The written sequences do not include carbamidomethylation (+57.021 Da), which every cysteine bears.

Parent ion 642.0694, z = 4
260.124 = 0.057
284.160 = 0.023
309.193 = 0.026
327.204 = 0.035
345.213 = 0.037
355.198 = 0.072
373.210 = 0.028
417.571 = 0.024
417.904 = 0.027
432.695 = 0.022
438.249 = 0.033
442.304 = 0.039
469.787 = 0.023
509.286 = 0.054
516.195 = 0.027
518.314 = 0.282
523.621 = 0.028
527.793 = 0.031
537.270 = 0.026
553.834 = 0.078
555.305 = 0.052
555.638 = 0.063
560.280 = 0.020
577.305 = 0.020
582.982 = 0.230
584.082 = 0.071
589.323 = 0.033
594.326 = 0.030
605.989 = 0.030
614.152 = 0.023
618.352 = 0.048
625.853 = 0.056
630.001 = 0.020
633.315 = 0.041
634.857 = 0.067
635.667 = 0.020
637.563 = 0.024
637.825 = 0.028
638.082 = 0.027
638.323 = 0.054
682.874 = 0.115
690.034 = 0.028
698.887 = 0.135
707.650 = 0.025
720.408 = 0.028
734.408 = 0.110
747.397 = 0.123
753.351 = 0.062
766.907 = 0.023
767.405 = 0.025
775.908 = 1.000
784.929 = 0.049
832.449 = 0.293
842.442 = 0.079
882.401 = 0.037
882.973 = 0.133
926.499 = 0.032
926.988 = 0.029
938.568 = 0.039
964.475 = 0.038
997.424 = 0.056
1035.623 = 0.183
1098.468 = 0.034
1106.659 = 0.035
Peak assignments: y4+ = 438.249; y5+ = 509.286; y6+ = 638.323; y7+ = 753.351; y8+ = 882.401; y9+ = 997.424; y10+ = 1098.468; b9++ = 527.793; b11++ = 634.857; b12++ = 698.887; b13++ = 734.408; b14++ = 784.929; b14+++ = 523.621; b15++ = 842.442; b17++ = 964.475; y8-H2O++ = 432.695; b11-H2O++ = 625.853; precursor-H2O++++ = 637.563; precursor-NH3++++ = 637.825
Candidate: TRVNAIRDQLTQATDEDEAGHPK
Certainty: near certain, 99%
PTMs: none
Elemental formula: C105H173N35O40
Calculated monoisotopic mass: 2564.2579 Da
Mass error: -3.7 ppm
Share of listed intensity explained: 21%
Bonds covered: 10 of 22
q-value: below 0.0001
Protein's organism: Myxococcus xanthus
Order taken from the database: T1-Q9, L10-T11, G20-K23
Likely co-fragmented peptide: ASTLGEEEAPPKEAAPVVK [z=3] - b3+ = 260.124; b4+ = 373.210; y4+ = 442.304; y9+ = 938.568; y10+ = 1035.623; y11+ = 1106.659

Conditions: The sample was prepared from Myxococcus xanthus DK 1622. Sample details: strain: DK1622 background; material: cells. The proteins had been digested by trypsin. Spectra were recorded on Orbitrap Exploris 480 using HCD fragmentation.